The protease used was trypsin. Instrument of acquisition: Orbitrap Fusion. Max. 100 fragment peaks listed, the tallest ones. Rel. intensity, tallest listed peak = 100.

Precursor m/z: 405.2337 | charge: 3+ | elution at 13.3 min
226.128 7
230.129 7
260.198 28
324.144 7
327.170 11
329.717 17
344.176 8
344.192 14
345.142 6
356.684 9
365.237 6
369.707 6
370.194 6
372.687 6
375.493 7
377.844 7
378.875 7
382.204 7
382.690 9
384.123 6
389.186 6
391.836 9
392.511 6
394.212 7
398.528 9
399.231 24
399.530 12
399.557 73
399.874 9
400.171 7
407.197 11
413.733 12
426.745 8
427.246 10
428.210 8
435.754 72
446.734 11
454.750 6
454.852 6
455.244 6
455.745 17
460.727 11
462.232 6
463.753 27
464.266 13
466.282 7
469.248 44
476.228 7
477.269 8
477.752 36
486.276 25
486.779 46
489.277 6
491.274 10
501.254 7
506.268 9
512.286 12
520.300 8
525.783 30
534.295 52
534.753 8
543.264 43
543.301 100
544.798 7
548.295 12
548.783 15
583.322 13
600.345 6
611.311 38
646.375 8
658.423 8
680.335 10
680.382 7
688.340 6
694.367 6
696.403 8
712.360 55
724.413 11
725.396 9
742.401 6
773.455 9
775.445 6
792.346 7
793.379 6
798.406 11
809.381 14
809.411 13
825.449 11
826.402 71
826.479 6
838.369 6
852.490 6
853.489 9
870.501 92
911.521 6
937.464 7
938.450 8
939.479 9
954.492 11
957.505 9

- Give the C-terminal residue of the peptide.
  Lysine (K)

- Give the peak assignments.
  y2 +IK at 260.198, y5 +RLE at 658.423, y5^2+ at 329.717, y6 +D at 773.455, y7 +P at 870.501, y7^2+ at 435.754, y8^2+ +T at 486.276, y9^2+ +N at 543.301, b3 +KNT at 344.192, b6 +PDR at 712.360, b6^2+ at 356.684, b7 +L at 825.449, b8 +E at 954.492, b8^2+ at 477.752, b9^2+ +I at 534.295, y7-18 at 852.490, y7-17 at 853.489, y7-18^2+ at 426.745, y7-17^2+ at 427.246, y8-18^2+ at 477.269, b3-17 at 327.170, b6-18 at 694.367, b8-17 at 937.464, b8-17^2+ at 469.248, b9-17^2+ at 525.783, precursor-18^3+ at 399.231, precursor-17^3+ at 399.557, int PDRLE at 611.311

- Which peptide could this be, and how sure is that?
  KNTPDRLEIK
Confidence: 0.99

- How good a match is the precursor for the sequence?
  The calculated m/z is 405.2348, so the error is -2.8 ppm.

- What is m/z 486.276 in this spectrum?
  Identity of m/z 486.276: y8^2+ - the last 8 residues (TPDRLEIK), charge 2+.